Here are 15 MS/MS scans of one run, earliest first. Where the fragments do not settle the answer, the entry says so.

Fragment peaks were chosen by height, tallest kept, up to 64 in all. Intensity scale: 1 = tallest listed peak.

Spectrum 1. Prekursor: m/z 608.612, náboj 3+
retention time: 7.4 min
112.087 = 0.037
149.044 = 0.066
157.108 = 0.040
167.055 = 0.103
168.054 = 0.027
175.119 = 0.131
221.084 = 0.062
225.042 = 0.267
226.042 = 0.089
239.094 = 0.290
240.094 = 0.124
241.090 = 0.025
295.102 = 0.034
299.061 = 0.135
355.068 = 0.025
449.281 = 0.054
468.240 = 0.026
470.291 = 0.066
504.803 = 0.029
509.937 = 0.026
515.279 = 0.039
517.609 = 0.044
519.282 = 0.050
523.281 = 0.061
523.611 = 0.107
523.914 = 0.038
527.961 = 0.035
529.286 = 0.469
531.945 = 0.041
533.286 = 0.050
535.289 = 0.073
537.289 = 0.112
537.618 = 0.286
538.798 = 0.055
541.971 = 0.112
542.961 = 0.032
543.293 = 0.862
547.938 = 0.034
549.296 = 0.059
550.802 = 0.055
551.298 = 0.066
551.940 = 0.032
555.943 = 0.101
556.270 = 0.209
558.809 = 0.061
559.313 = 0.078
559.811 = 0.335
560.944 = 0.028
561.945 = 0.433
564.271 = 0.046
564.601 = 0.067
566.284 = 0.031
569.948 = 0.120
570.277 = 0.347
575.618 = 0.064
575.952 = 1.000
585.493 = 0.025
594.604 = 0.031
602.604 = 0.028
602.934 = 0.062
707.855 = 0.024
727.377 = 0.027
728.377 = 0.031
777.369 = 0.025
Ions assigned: -
Sequences that fit: no reliable match

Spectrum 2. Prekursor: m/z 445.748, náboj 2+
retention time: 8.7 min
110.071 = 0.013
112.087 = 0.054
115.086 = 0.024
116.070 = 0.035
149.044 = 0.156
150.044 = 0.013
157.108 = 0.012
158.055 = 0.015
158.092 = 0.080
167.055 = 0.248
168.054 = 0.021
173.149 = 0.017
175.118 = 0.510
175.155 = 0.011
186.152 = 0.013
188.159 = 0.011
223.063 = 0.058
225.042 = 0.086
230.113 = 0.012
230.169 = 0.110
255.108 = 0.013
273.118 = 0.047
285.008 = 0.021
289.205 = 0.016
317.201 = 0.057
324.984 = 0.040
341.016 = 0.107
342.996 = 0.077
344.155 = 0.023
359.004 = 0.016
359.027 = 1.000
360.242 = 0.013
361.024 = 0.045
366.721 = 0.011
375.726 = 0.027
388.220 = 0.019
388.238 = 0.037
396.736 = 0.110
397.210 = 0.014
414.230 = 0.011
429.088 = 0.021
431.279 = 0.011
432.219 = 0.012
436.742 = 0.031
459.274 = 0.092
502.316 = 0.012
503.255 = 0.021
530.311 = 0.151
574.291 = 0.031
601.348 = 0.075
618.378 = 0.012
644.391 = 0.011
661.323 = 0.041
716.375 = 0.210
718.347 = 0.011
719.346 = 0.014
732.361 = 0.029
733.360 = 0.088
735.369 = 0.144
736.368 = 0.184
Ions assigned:
y1 175.12
y4 432.22
y5 503.26
y6 574.29
b1 317.20
b2 388.24
b3 459.27
b4 530.31
b5 601.35
b6 716.38
y1-H2O 157.11
y1-NH3 158.09
y2-NH3 273.12
y3-NH3 344.16
a1 289.21
a2 360.24
a3 431.28
a4 502.32
precursor-H2O++ 436.74
immonium R-NH3 112.09
tag ion 230.17
Sequences that fit:
1) [TMT6plex]-SAAAADR [probable, 90%]
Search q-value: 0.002 | Organism: Danio rerio

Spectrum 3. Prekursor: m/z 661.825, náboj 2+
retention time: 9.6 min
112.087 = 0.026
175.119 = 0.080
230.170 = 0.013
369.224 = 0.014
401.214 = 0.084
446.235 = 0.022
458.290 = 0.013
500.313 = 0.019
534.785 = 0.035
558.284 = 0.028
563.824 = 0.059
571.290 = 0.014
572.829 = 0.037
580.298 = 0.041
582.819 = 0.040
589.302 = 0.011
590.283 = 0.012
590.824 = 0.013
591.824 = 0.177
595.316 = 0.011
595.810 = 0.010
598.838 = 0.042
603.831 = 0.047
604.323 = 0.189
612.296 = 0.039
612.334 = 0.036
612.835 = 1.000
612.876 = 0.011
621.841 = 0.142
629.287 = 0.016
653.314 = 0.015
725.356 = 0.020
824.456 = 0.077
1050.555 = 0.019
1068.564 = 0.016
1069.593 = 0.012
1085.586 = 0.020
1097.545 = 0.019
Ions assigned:
y1 175.12
y3 401.21
b2 500.31
y7-H3PO4 725.36
b6-H3PO4 824.46
b8-H3PO4 1050.56
precursor-H3PO4++ 612.84
precursor-NH3++ 653.31
immonium R-NH3 112.09
tag ion 230.17
Sequences that fit:
1) [TMT6plex]-NRPTGS[Phospho]PER [unlikely, 30%]

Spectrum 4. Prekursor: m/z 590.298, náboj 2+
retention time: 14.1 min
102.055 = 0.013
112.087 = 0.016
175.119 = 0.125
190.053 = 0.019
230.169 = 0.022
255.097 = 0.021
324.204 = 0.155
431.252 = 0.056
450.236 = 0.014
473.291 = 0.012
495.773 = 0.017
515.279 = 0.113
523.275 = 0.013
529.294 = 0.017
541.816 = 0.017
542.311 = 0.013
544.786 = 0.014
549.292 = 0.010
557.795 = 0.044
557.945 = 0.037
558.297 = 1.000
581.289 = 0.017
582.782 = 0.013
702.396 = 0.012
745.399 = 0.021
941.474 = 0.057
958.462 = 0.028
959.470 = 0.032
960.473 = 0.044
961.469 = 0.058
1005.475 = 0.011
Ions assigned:
y1 175.12
y5++ 431.25
y6++ 495.77
b1 190.05
b6 1005.48
y4-NH3 745.40
b2-CH4SO 255.10
b6-CH4SO 941.47
precursor-CH4SO++ 558.30
precursor-H2O++ 581.29
immonium E 102.06
immonium R-NH3 112.09
tag ion 230.17
Sequences that fit:
1) [Acetyl]-M[Oxidation]EVDK[TMT6plex]DR [possible, 60%]

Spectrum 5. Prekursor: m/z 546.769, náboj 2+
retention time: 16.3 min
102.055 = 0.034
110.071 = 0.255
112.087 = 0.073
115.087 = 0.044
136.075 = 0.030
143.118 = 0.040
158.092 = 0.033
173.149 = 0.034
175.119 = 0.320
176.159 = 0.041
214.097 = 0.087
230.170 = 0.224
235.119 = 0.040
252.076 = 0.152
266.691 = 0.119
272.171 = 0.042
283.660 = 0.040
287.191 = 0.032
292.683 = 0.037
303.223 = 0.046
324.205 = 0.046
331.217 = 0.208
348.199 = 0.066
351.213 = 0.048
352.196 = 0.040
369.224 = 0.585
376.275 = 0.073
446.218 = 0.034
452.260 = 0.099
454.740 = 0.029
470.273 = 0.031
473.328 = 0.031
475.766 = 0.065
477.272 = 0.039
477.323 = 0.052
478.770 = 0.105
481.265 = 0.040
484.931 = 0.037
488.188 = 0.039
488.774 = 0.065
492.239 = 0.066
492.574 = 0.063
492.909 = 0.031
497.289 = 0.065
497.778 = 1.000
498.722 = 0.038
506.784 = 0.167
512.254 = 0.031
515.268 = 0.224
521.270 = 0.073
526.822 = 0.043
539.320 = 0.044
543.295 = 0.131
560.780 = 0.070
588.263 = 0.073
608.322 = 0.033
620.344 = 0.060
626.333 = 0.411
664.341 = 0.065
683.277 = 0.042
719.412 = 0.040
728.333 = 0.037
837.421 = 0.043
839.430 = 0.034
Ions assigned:
y1 175.12
y2 272.17
y3 369.22
b1 331.22
b3 543.30
y1-NH3 158.09
y3-H2O 351.21
y3-NH3 352.20
y4-H3PO4 452.26
y6-H3PO4 664.34
b4-H3PO4 626.33
a1 303.22
precursor-H3PO4++ 497.78
immonium R-NH3 112.09
tag ion 230.17
Sequences that fit:
1) [TMT6plex]-TPDT[Phospho]PPR [likely, 70%]

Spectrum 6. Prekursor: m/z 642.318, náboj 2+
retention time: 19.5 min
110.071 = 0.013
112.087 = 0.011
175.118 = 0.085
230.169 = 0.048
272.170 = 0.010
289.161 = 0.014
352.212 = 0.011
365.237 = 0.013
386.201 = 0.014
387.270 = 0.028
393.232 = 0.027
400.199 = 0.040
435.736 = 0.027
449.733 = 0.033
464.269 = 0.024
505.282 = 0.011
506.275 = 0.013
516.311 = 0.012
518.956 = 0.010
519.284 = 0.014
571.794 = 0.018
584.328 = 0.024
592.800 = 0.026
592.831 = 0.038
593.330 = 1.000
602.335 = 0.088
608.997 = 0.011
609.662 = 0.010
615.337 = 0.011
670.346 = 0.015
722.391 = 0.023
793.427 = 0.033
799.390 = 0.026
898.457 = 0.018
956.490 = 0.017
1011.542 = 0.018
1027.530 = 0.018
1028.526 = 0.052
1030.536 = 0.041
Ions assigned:
y1 175.12
y3 387.27
y4 516.31
b1 393.23
b2 464.27
y6-H3PO4 722.39
y7-H3PO4 793.43
b4-H3PO4 670.35
b5-H3PO4 799.39
b5-H3PO4++ 400.20
b6-H3PO4 898.46
b6-H3PO4++ 449.73
b7-H3PO4 1011.54
b7-H3PO4++ 506.28
a1 365.24
precursor-H3PO4++ 593.33
immonium H 110.07
immonium R-NH3 112.09
tag ion 230.17
Sequences that fit:
1) [TMT6plex]-YAHS[Phospho]EVLR [probable, 85%]
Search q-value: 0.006 | Organism: Danio rerio

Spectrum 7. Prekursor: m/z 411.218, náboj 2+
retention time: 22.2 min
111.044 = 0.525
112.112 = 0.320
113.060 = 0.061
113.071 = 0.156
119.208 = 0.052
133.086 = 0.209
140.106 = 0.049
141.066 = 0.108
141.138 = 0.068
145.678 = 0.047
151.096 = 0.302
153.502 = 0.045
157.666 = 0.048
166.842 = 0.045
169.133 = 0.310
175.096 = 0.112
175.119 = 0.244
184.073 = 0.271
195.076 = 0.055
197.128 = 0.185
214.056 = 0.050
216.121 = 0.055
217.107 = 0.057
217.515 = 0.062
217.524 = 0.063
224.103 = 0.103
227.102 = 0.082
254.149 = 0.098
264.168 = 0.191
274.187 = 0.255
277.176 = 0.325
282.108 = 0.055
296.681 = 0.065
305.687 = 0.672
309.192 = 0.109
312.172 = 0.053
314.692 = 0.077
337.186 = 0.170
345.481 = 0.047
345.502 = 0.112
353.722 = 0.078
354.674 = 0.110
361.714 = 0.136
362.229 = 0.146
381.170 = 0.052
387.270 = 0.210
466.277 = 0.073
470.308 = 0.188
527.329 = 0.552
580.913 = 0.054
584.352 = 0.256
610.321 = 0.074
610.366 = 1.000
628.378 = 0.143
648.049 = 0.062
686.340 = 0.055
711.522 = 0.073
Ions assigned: -
Sequences that fit: no reliable match

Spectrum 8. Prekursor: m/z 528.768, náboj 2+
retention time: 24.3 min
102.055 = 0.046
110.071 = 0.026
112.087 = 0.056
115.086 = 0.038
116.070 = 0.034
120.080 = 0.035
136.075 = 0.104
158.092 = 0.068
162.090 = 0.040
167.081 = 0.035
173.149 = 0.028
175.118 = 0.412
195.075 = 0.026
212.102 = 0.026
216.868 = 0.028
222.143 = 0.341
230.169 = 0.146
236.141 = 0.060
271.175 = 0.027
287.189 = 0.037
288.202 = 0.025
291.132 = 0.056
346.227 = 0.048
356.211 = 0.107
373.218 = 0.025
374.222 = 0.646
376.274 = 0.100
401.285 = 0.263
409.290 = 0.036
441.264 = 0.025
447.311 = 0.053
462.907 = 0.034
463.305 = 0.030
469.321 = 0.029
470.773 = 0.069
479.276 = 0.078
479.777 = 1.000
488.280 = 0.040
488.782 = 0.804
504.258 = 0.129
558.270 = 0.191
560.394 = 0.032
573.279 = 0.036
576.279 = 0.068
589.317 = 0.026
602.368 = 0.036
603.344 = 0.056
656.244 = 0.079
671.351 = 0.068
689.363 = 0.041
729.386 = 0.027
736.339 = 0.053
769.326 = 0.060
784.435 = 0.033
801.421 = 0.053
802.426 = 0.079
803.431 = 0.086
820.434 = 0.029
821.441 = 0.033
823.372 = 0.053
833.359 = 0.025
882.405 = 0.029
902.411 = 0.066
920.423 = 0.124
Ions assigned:
y1 175.12
y2 288.20
y3 401.29
y5 603.34
b1 287.19
b4 656.24
b5 769.33
b6 882.41
y1-NH3 158.09
y2-NH3 271.18
b2-H3PO4 356.21
b4-H3PO4 558.27
b5-H3PO4 671.35
b6-H3PO4 784.44
precursor-H3PO4++ 479.78
immonium R-NH3 112.09
tag ion 230.17
Sequences that fit:
1) [TMT6plex]-GS[Phospho]SDLLR [likely, 65%]

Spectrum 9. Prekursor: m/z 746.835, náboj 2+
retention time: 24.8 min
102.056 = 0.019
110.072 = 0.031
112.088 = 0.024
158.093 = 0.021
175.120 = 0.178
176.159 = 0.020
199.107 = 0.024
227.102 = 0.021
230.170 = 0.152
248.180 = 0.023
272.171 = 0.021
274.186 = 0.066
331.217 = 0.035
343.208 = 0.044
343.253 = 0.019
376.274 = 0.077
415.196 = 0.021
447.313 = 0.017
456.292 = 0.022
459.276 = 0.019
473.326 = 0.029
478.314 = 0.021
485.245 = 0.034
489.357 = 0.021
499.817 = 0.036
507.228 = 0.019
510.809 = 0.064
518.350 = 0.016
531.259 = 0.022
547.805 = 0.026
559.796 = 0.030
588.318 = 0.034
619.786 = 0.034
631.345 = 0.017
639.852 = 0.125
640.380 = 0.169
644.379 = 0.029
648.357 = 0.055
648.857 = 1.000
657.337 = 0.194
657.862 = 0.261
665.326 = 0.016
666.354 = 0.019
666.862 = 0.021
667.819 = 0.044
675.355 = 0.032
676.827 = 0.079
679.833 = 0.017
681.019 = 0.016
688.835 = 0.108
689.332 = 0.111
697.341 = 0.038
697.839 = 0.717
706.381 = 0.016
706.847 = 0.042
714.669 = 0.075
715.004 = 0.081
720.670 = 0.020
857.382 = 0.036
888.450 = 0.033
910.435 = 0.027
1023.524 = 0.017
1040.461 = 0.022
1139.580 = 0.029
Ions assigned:
y1 175.12
y2 274.19
b1 331.22
b2 459.28
b3 588.32
y1-NH3 158.09
y3-H3PO4 343.21
y4-H3PO4 456.29
y6-H3PO4 640.38
b4-H3PO4 657.34
precursor-H3PO4++ 697.84
immonium E 102.06
immonium R-NH3 112.09
tag ion 230.17
Sequences that fit:
1) [TMT6plex]-TQES[Phospho]PSLS[Phospho]VR [probable, 85%]
Organism: Danio rerio

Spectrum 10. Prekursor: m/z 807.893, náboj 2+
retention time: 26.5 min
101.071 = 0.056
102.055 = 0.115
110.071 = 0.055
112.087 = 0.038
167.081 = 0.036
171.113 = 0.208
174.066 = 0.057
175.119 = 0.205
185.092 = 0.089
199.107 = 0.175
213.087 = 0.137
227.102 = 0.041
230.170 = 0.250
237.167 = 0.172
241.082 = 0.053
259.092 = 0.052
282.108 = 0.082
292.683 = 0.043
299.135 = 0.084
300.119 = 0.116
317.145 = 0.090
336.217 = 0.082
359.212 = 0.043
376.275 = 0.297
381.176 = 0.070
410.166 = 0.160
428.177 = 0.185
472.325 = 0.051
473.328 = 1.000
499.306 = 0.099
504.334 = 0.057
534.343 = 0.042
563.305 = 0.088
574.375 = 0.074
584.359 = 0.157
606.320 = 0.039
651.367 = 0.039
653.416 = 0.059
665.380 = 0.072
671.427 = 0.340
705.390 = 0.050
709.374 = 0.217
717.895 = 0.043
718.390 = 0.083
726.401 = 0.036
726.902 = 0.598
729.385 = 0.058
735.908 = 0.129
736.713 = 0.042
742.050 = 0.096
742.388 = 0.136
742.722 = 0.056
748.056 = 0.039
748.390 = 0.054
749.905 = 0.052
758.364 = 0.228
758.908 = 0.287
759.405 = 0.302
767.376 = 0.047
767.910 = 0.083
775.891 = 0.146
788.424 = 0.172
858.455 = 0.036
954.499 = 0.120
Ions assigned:
y1 175.12
y7 788.42
b3 563.31
y4-H2O 499.31
y9-H3PO4 954.50
b5-H3PO4 729.39
precursor-H3PO4++ 758.91
precursor-CH4SO++ 775.89
immonium Q 101.07
immonium R-NH3 112.09
tag ion 230.17
precursor-H3PO4++ iso1 759.41
Sequences that fit:
1) [TMT6plex]-M[Oxidation]SVPS[Phospho]PSSTLQR [possible, 50%]

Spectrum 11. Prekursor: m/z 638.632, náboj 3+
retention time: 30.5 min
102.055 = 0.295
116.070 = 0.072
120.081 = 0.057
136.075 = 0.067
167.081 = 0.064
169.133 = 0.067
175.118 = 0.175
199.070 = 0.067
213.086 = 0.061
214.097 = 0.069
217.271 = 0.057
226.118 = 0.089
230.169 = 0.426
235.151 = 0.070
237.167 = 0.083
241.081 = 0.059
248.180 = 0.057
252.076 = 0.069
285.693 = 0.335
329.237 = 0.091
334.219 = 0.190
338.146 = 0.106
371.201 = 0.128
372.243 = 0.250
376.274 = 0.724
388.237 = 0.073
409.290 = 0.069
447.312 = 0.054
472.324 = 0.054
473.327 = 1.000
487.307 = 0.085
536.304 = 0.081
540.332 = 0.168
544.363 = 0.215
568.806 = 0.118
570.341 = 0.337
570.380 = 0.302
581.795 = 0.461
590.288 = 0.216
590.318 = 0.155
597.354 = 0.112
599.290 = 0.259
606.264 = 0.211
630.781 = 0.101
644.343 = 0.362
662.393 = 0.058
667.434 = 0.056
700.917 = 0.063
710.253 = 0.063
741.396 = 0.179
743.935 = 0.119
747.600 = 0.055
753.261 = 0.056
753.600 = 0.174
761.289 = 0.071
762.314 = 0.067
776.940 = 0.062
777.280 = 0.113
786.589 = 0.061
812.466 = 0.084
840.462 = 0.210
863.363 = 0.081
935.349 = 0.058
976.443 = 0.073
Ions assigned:
y1 175.12
y5 606.26
b1 329.24
b4 644.34
b5 741.40
b6 840.46
y6-H3PO4++ 338.15
y7-H3PO4 762.31
y8-H3PO4 863.36
y9-H3PO4 976.44
a6 812.47
immonium E 102.06
tag ion 230.17
Sequences that fit:
1) [TMT6plex]-VAEDPVLTSS[Phospho]PSC[Carbamidomethyl]SR [likely, 70%]
2) [TMT6plex]-VAEDPVLTS[Phospho]SPSC[Carbamidomethyl]SR [unlikely, 5%]
These differ only in where the modification sits.

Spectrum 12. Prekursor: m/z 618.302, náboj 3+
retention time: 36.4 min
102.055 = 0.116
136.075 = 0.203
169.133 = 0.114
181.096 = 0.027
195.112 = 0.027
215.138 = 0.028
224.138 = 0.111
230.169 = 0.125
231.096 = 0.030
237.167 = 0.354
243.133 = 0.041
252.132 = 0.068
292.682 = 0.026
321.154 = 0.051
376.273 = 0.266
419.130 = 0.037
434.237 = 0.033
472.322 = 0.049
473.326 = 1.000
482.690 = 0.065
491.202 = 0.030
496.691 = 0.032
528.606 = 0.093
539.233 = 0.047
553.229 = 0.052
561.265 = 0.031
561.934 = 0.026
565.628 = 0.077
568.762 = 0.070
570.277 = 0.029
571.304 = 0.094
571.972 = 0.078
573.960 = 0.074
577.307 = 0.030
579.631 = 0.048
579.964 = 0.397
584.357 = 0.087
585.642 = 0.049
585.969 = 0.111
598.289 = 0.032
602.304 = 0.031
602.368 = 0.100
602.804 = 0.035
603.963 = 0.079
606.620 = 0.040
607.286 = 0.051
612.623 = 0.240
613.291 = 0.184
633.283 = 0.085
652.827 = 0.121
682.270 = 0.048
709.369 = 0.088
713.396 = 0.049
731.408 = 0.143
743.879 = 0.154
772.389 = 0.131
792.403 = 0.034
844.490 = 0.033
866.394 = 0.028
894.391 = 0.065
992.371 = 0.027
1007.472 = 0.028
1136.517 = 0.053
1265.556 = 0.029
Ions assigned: -
Sequences that fit: no peptide assigned

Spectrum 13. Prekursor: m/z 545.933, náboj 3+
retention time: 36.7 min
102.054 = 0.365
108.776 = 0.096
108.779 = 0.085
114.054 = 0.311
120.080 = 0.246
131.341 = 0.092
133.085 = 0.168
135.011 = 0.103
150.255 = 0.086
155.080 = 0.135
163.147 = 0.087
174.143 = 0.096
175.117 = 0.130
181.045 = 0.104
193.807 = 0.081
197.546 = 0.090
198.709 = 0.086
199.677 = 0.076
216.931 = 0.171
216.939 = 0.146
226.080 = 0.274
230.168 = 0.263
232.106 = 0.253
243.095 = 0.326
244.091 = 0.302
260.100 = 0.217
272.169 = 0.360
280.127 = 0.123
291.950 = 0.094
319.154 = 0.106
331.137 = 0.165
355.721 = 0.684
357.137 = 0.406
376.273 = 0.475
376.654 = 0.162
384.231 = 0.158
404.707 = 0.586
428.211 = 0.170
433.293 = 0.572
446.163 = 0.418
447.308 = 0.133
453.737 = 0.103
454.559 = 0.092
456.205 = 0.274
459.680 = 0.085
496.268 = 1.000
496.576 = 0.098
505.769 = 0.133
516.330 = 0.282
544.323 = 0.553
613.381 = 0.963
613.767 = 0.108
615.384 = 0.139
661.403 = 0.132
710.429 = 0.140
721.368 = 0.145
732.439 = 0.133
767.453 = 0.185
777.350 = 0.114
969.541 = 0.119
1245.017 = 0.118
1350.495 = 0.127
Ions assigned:
y1 376.27
y2 447.31
y5++ 404.71
b1 114.05
b2 243.10
b3 357.14
b4 456.21
y3-H3PO4 516.33
y4-H3PO4 613.38
y5-H3PO4 710.43
y5-H3PO4++ 355.72
y6-H3PO4 767.45
y6-H3PO4++ 384.23
a4 428.21
immonium E 102.05
tag ion 230.17
Sequences that fit:
1) [Acetyl]-AENVLDSGPPS[Phospho]AK[TMT6plex] [confident, 99%]
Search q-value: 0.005 | Organism: Danio rerio

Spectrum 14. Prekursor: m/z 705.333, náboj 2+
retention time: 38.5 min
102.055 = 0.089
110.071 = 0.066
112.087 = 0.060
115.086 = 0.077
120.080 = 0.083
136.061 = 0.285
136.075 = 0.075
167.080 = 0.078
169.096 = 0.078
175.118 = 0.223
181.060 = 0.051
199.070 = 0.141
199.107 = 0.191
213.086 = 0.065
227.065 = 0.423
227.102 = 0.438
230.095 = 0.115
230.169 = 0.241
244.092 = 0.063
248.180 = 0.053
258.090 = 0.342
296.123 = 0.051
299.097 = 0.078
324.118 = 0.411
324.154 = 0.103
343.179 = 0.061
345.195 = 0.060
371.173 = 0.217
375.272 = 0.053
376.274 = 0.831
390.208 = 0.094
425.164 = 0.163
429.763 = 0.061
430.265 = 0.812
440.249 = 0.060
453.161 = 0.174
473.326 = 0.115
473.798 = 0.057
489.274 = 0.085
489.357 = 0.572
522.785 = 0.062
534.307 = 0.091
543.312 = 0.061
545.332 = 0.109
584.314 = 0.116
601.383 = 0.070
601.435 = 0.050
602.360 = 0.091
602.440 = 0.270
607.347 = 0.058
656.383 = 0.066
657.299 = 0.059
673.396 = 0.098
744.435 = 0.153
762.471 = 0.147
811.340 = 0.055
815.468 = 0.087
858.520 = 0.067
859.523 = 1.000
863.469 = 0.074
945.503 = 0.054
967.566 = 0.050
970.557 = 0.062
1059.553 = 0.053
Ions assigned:
y1 376.27
y2 489.36
y3 602.44
y4 762.47
y5 859.52
y5++ 430.27
y7++ 543.31
y6-H2O 970.56
y7-H2O++ 534.31
b2-H3PO4 227.07
b3-H3PO4 324.12
b4-H3PO4 453.16
internal-PE-CO 199.11
internal-DP 213.09
internal-PE 227.10
internal-PC[Carbamidomethyl]-CO 230.10
internal-PC[Carbamidomethyl] 258.09
internal-PEP 324.15
internal-PC[Carbamidomethyl]L 371.17
immonium E 102.06
tag ion 230.17
Sequences that fit:
1) [Acetyl]-S[Phospho]DPEPC[Carbamidomethyl]LIK[TMT6plex] [confident, 98%]
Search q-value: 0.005 | Organism: Danio rerio

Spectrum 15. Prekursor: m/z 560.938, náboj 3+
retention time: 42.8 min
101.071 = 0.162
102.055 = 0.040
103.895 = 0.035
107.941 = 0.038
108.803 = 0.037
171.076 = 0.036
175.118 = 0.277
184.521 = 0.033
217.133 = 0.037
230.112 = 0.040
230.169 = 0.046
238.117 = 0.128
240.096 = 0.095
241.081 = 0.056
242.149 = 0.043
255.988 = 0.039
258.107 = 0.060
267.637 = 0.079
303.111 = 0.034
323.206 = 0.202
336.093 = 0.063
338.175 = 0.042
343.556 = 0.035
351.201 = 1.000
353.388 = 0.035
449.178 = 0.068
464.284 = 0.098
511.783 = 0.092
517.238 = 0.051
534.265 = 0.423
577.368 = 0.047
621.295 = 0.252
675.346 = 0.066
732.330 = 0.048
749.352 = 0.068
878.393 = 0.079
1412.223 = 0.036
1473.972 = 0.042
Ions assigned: -
Sequences that fit: no reliable match

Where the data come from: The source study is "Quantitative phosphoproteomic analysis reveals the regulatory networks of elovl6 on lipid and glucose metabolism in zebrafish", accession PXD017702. The sample was taken from Danio rerio. The study asks how loss of the fatty acid elongase elovl6 rewires lipid and glucose metabolism in zebrafish liver. Livers of wild-type and elovl6 knockout fish (three fish pooled per sample, three samples per genotype) were analysed by transcriptomics, TMT proteomics and TMT phosphoproteomics. These runs are high-pH fractions of one TMT-labelled, phosphopeptide-enriched pool holding both genotypes. For digestion, trypsin was used. Setup: Q Exactive Plus, HCD.